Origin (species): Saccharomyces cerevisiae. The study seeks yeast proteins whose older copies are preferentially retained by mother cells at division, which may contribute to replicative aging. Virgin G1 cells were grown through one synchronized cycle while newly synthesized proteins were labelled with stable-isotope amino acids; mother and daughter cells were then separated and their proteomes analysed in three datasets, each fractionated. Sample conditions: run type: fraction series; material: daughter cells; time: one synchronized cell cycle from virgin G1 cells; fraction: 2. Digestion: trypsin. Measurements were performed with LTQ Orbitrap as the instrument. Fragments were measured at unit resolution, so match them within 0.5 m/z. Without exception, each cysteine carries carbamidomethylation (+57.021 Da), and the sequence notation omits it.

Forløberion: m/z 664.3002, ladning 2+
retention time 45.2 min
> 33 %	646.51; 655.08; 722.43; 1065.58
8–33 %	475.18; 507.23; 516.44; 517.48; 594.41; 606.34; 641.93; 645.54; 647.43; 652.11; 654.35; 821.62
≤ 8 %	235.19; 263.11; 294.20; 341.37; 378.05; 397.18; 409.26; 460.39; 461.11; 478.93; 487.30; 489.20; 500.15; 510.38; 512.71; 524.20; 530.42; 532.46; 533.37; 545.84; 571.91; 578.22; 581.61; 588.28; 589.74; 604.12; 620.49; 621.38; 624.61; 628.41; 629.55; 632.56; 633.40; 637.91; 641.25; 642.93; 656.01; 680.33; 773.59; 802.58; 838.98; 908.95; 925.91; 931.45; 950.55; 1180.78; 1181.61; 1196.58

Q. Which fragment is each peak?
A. 235.19 -> a2; 263.11 -> b2; 409.26 -> y3; 489.20 -> b4-H2O; 507.23 -> b4; 588.28 -> b5-H2O; 606.34 -> b5; 655.08 -> precursor-H2O²⁺; 722.43 -> y6; 821.62 -> y7; 950.55 -> y8; 1065.58 -> y9; 1196.58 -> y10

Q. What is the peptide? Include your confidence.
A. {"MMDEVPSEYVK": 0.99}

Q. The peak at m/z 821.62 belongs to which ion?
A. m/z 821.62, ion y7, the last 7 residues (VPSEYVK), charge 1+.